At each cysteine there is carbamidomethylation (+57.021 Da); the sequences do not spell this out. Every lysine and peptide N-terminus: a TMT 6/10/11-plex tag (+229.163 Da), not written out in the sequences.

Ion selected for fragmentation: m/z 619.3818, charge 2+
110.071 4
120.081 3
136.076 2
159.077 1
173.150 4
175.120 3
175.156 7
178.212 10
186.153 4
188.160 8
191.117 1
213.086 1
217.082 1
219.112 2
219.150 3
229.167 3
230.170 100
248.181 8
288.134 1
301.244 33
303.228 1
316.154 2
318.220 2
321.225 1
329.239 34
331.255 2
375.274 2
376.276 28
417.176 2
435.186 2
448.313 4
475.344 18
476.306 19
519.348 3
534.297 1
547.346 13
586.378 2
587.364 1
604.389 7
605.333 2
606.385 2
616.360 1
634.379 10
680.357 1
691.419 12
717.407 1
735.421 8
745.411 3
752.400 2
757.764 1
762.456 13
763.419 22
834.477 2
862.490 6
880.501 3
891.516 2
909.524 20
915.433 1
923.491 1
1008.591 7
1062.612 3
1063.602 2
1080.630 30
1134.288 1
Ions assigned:
  120.081 imm(F)
  159.077 AS internal
  191.117 FA-CO internal
  217.082 SE internal
  219.112 FA internal
  230.170 intact tag
  301.244 a1
  329.239 b1
  376.276 y1
  435.186 FASE internal
  448.313 a2
  475.344 y2
  476.306 b2
  519.348 a3
  547.346 b3
  586.378 y3-H2O
  587.364 y3-NH3
  604.389 y3
  606.385 a4
  616.360 b4-H2O
  634.379 b4
  691.419 y4
  735.421 a5
  745.411 b5-H2O
  762.456 y5
  763.419 b5
  862.490 b6
  891.516 y6-H2O
  909.524 y6
Possible identities:
1. VFASEVK (confidence 99%)
Molecular formula: C52[13C]8H98N10[15N]2O15 | Calculated mass: 1236.7484 Da | Mass error: +0.5 ppm | Neutral mass: 1236.749 Da

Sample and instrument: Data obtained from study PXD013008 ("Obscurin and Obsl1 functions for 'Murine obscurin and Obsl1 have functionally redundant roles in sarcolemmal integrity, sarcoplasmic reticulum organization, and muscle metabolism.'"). The biological source of the sample is Mus musculus. Whole muscle lysed, acto-myosin removed by precipitation, trypsin digest, isobaric TMT labelling, pooled and fractionated by high pH reverse phase; nano UPLC C18 on Orbitrap with HCD and EThcD fragmentation. Conditions of this sample: run type: fraction series; material: soleus muscle. The protease used was trypsin. The mass spectrometer used was LTQ Orbitrap Elite, with HCD as the fragmentation method.